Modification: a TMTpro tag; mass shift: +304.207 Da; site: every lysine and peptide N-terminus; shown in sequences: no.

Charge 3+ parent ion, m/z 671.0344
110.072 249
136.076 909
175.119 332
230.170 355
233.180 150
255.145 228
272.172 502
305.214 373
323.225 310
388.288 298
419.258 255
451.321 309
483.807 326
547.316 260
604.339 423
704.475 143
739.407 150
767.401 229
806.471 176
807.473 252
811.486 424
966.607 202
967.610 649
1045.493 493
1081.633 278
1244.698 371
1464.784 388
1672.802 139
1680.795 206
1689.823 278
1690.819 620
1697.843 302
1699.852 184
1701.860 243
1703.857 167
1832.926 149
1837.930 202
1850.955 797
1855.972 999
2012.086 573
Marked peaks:
- 175.119: y1
- 272.172: y2
- 704.475: y3
- 966.607: y5
- 483.807: y5^2+
- 1081.633: y6
- 1244.698: y7
- 1464.784: y9
- 419.258: b1
- 547.316: b2
- 604.339: b3
- 767.401: b4
- 1045.493: b6
- 255.145: y2-NH3
- 739.407: a4
- 136.076: immonium Y
- 305.214: cleaved tag
Suggested sequence: NQGYYDYVKPR
Posterior probability: 99%
PTMs: only the fixed ones | Elemental formula: C80[13C]14H141N19[15N]4O25 | Theoretical neutral mass: 2010.0820 Da | Explained intensity: 42% | Backbone bonds with an ion: 9 of 10 | Protein: 2-oxoglutarate dehydrogenase complex component E1 (OGDH, Q02218) | Protein positions: 962-972 | Organism: Homo sapiens | Precursor neutral mass: 2010.081 Da

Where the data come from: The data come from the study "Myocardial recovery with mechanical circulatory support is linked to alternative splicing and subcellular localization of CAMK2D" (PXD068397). The sample was taken from Homo sapiens. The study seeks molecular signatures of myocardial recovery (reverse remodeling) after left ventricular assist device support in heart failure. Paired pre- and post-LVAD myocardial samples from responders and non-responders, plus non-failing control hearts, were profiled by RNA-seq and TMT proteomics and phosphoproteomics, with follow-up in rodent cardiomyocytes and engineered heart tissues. Digestion was done with trypsin. Spectra were acquired on Q Exactive HF-X. Fragments with a clear isotope pattern were recalculated as singly charged ions.